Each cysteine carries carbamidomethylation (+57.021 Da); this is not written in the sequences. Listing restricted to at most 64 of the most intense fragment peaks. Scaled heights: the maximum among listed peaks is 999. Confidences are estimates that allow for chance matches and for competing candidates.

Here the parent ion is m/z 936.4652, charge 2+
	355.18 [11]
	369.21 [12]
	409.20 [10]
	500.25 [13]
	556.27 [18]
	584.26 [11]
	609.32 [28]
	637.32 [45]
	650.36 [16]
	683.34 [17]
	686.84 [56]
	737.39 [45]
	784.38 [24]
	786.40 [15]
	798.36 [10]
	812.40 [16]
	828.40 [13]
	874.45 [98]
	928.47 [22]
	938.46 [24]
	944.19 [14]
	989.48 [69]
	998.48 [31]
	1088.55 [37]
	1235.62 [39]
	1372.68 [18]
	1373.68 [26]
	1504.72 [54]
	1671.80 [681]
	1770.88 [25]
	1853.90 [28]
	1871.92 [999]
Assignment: TVPAMHFVDHSFQVTR, probability 0.99
PTMs: none | Molecular formula: C84H126N24O23S | Calculated monoisotopic mass: 1870.9148 Da | Intensity explained: 89% | Organism: Mus musculus | Residues whose order the peaks leave open: P3-A4, F12-R16
Ions assigned:
b4 369.21
b5 500.25
internal PAMHF 584.26
b6 637.32
y5 650.36
y11++ 686.84
y6 737.39
b7 784.38
y7 874.45
y8 989.48
b9 998.48
y9 1088.55
y10 1235.62
y11 1372.68
y11 isotope 1373.68
y14 1671.80
y15 1770.88
parent 1871.92

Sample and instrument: Species sampled: Mus musculus. Conditions of this sample: material: sperm from caudal epididymis; time: 8 weeks old; multiplexed genotypes: Tmem232 knockout and wild type. The peptides come from proteins digested with trypsin. Tandem mass spectra were obtained on timsTOF Pro. Peaks come from MaxQuant's processed lists, in which most multiply charged fragments are given as 1+.